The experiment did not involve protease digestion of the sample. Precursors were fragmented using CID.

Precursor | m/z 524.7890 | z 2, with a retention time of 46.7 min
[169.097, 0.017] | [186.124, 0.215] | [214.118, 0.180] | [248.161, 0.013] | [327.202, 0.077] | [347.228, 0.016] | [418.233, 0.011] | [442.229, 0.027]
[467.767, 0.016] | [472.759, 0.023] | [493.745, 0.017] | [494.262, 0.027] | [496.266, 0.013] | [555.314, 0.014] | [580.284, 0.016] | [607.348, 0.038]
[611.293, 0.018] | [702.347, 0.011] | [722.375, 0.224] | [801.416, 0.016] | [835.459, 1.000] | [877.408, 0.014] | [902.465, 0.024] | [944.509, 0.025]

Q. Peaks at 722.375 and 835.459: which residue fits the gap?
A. The separation is 113.084, consistent with leucine or isoleucine (L/I) at residue mass 113.084.

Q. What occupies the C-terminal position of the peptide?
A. K, that is, lysine.

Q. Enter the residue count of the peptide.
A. 9 residues long.

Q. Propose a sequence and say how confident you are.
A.
- NVLDIM[+15.9949]VTK, probability 99%

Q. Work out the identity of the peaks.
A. 186.124 = a2 | 214.118 = b2 | 248.161 = y2 | 327.202 = b3 | 347.228 = y3 | 418.233 = y7++ | 442.229 = b4 | 467.767 = y8++ | 494.262 = y4 | 555.314 = b5 | 607.348 = y5 | 702.347 = b6 | 722.375 = y6 | 801.416 = b7 | 835.459 = y7 | 902.465 = b8

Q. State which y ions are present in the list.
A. y2, y3, y4, y5, y6, y7 and y8.

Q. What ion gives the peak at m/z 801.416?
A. m/z: 801.416 | Ion: b7 | Description: the first 7 residues (NVLDIMV), charge 1+

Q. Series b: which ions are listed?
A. b2, b3, b4, b5, b6, b7 and b8.